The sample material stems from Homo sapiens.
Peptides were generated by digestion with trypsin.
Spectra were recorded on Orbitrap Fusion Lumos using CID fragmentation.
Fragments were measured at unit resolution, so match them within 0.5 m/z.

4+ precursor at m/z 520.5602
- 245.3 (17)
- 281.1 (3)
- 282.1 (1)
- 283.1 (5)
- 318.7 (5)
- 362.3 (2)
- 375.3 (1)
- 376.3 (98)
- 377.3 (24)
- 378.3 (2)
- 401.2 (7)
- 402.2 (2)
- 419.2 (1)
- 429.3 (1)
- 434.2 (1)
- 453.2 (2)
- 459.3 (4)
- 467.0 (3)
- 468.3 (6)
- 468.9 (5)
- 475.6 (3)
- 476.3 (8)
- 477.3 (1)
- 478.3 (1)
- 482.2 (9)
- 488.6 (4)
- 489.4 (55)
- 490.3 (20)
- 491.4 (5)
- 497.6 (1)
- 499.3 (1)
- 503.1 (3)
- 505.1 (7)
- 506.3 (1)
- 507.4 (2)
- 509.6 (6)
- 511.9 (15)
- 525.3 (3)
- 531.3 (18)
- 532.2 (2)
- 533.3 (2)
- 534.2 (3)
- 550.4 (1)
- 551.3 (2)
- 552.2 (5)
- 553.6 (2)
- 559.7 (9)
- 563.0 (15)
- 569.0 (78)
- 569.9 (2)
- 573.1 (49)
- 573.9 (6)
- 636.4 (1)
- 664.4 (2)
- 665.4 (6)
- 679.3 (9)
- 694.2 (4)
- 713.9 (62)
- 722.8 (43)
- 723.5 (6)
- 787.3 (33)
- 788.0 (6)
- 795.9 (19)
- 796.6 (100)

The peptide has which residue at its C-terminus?
Lysine (K).

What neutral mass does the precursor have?
2078.212 Da. Working: subtract the proton mass 1.00728 from the m/z, then multiply by 4.

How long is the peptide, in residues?
14 residues.

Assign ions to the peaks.
  376.3 y1
  489.4 y2
  245.3 y2++
  723.5 y4
  573.1 b8++
  679.3 b10++
  722.8 b11++
  482.2 b11+++
  795.9 b12++
  531.3 b12+++
  569.0 b13+++
  377.3 y1 isotope
  490.3 y2 isotope

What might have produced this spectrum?
(tmt)-ALFPHHVIPDSFLK(tmt) (near certain, 99%)

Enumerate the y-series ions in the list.
y1, y2 and y4.

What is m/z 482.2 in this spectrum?
It is b11+++ at m/z 482.2: the first 11 residues (ALFPHHVIPDS), charge 3+.

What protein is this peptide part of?
Cap-specific mRNA (nucleoside-2'-O-)-methyltransferase 2 (CMTR2, Q8IYT2), residues 345 to 358.

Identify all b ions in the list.
b8, b10, b11, b12 and b13.